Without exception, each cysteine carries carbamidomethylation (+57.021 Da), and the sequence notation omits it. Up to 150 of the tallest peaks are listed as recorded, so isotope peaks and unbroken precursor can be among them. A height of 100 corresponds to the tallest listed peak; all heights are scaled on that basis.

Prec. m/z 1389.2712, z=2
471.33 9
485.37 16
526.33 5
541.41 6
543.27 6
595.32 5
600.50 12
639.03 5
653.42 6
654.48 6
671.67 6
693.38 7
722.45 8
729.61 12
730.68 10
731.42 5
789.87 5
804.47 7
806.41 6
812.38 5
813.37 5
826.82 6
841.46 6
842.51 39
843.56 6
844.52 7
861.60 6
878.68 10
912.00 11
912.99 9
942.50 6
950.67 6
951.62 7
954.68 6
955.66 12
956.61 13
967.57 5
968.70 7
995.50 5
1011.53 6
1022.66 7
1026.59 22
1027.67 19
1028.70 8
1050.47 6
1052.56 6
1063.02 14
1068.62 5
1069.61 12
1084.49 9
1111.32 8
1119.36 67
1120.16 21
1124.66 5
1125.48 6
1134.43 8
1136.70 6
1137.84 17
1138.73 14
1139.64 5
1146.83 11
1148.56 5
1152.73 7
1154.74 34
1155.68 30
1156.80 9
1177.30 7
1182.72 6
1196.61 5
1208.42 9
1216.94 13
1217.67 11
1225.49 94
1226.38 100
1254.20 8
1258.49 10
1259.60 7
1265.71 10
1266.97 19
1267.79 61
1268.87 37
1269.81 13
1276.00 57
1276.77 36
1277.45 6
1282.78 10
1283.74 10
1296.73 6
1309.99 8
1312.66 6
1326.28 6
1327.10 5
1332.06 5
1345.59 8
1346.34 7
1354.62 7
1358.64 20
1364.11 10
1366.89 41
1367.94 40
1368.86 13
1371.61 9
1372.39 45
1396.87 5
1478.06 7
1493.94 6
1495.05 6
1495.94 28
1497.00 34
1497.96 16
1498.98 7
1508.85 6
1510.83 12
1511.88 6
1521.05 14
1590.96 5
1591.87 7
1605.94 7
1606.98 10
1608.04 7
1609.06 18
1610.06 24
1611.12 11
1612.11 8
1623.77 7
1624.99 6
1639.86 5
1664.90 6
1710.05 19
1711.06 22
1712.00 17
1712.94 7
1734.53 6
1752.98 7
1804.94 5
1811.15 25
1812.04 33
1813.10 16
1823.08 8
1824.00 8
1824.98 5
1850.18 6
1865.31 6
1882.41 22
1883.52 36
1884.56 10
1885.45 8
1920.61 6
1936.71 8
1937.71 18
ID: VQTPDLGGQATTLEVIQAIIEDIKPK
Certainty: 99%
Modified residues: none; Monoisotopic mass: 2776.5222 Da; Cleavages seen: 16 of 25; Residues whose order the peaks leave open: V1-Q2, P4-D5, L6-A10, I23-K26
Peak annotations: 1225.49 y23++, 1119.36 y21++, 1267.79 y11+, 1276.00 y24++, 1366.89 y12+, 1367.94 y12+ iso1, 842.51 y7+, 1268.87 y11+ iso1, 1154.74 y10+, 1812.04 y16+ iso1, 1155.68 y10+ iso1, 1495.94 y13+, 1811.15 y16+, 1711.06 y15+ iso1, 1026.59 y9+, 1710.05 y15+, 1609.06 y14+, 485.37 y4+, 955.66 y8+, 600.50 y5+, 1510.83 b15+, 729.61 y6+, 1265.71 b13-NH3+, 1606.98 b16-NH3+, 1282.78 b13+, 1823.08 b18+, 1824.00 b18+ iso1, 1152.73 b12-NH3+, 1605.94 b16-H2O+, 693.38 b7-H2O+, 1608.04 b16-NH3+ iso1, 1511.88 b15+ iso1, 1136.70 y10-H2O+, 843.56 y7+ iso1, 541.41 b5+, 967.57 b10+, 1068.62 b11+, 1804.94 b18-H2O+, 1590.96 y14-H2O+

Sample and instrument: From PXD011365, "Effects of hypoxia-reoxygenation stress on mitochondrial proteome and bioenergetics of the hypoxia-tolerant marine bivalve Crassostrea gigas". organism=Magallana gigas. Sample details: material: gill mitochondria; extract: phosphoprotein-enriched mitochondrial proteins. Digest: trypsin. Fragment masses are of low resolution, good to about 0.5 m/z.